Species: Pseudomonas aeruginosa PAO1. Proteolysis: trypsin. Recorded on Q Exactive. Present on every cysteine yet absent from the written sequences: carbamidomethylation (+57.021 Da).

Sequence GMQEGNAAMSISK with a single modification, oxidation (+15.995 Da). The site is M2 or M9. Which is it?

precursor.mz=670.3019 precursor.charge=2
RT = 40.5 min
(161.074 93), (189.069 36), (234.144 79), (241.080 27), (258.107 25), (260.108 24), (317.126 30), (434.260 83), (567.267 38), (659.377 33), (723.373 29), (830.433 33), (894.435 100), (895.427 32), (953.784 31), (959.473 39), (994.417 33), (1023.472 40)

Position of the modification: M9. Written out: GMQEGNAAM[+15.9949]SISK. It is M9, and not M2, that fits b2 at 189.069, y9 at 894.435 and y10 at 1023.472.

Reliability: secure
Assignments: a2 (161.074); b2 (189.069); y2 (234.144); int QE (258.107); int MQ (260.108); b3 (317.126); y4 (434.260); y11-H2O^2 (567.267); y7 (723.373); y9-CH4SO (830.433); y9 (894.435); y10-CH4SO (959.473); y10 (1023.472)